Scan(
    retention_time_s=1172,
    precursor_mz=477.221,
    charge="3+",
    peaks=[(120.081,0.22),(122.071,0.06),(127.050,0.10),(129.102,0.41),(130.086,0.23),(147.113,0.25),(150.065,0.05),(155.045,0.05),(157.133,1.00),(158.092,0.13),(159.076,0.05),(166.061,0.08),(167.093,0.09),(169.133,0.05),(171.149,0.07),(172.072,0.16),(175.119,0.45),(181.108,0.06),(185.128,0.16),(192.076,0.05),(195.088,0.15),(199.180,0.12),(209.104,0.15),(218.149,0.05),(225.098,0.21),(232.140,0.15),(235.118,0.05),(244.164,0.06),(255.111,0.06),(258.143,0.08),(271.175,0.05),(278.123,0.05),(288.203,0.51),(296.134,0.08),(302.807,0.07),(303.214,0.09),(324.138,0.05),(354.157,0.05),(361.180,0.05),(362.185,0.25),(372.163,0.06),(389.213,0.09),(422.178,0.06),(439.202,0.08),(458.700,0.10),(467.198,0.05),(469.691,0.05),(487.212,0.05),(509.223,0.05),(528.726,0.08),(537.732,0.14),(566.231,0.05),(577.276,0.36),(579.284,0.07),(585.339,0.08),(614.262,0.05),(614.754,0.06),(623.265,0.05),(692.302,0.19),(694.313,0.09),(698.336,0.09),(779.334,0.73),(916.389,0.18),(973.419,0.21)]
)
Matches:
1) ALGNTGHSDC[+57.0215]EIR (prob. 99%)
PTMs: carbamidomethylation on C10; Chemical formula: C56H92N20O22S; Calculated monoisotopic mass: 1428.6416 Da; Share of listed intensity explained: 58%; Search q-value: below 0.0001; Neutral mass: 1428.641 Da
Peak annotations: a2 157.133, y6 779.334, y2 288.203, y1 175.119, y4 577.276, internal HS 225.098, y8 973.419, y5 692.302, y7 916.389, b2 185.128, internal GN 172.072, internal GH 195.088, y9(2+) 537.732, y1-NH3 158.092, y7(2+) 458.700, internal GH-CO 167.093, y9-H2O(2+) 528.726, internal TGH 296.134, y11-NH3(2+) 614.754, y8(2+) 487.212, y11-H2O(2+) 614.262, y11(2+) 623.265, y2-NH3 271.175, internal TG 159.076, internal TGH-H2O 278.123

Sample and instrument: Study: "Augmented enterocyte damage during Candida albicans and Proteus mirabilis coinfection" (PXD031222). Species in the dataset: Candida albicans and Proteus mirabilis HI4320. Recorded for this sample: strain: HI4320; medium: KBM cell culture medium; treatment: none (unconditioned medium); time: 5 h. Proteins were subjected to digestion with trypsin. Spectra from Q Exactive HF.